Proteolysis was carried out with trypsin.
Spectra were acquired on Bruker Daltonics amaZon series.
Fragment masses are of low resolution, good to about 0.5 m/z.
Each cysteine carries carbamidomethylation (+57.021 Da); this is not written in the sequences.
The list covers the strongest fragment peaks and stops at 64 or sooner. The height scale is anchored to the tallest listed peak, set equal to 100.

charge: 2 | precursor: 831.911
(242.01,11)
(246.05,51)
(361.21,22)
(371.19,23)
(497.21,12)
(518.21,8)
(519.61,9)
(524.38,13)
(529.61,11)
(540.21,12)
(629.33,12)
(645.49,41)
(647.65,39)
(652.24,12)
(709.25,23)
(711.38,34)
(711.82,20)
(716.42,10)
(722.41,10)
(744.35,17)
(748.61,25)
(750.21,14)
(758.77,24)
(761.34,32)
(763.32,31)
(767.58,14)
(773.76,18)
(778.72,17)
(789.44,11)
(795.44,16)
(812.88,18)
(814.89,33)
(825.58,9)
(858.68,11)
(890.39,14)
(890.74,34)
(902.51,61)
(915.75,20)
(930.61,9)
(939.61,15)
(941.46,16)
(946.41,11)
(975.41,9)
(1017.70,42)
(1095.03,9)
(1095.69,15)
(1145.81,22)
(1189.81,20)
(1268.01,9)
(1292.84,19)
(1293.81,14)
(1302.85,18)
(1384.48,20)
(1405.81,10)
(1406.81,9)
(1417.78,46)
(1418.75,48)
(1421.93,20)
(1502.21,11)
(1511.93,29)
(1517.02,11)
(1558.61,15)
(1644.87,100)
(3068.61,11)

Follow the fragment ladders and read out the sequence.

The 2+ precursor ion, m/z 831.911, has neutral mass 1661.807 Da.

Stepping through the y ions from the C-terminus, beginning from water plus a proton (19.018):
y2 246.05: +227.03 = a gap that fits A + R, or K/Q + V, or L/I + N (order open)
y3 361.21: +115.16 = D
y 645.49: +284.28 = a gap that fits F + H, or H + M(+15.99), or K/Q + R (order open)
y 773.76: +128.27 = K/Q
y 902.51: +128.75 = E
y 1017.70: +115.19 = D
y 1145.81: +128.11 = K/Q
y 1292.84: +147.03 = F
y 1421.93: +129.09 = E
MH+ exceeds the last y ion by 240.88, corresponding to a gap that fits K/Q + L/I (order open)

The b ladder begins at 1.007 (a proton) and is read from the N-terminus:
b2 242.01: +241.00 = a gap that fits K/Q + L/I (order open)
b3 371.19: +129.18 = E
b4 518.21: +147.02 = F
b6 761.34: +243.13 = a gap that fits D + K/Q, or E + N, or G + W, or R + S (order open)
b7 890.74: +129.40 = E
b 1189.81: +299.07 = a gap that fits L/I + W (order open)
b 1302.85: +113.04 = L/I
b 1417.78: +114.93 = D
b 1517.02: +99.24 = V
From the last b ion to the whole peptide (MH+, less water): 127.78 = K/Q

The complement of y 645.49 lies 171.48 from b 1189.81: a gap that fits G + N (order open)

These singly charged ions give only part of the sequence: [gap 241.00]EF(K/Q)DE(K/Q)[gap 171.48]LDV(K/Q). Any L could be I.

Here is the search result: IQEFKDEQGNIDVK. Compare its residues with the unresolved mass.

The gap of 241.00 is IQ, calculated 241.143.
The gap of 171.48 is GN, calculated 171.064.
Its calculated mass is 1661.826 Da, and the precursor gives 1661.807.

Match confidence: 99%
Annotation:
- 242.01: b2
- 246.05: y2
- 361.21: y3
- 371.19: b3
- 518.21: b4
- 629.33: b5-NH3
- 645.49: y6
- 652.24: b11++
- 711.38: y12++
- 744.35: b6-NH3
- 761.34: b6
- 773.76: y7
- 890.74: b7
- 902.51: y8
- 1017.70: y9
- 1145.81: y10
- 1189.81: b10
- 1292.84: y11
- 1293.81: y11 isotope
- 1302.85: b11
- 1417.78: b12
- 1418.75: b12 isotope
- 1421.93: y12
- 1517.02: b13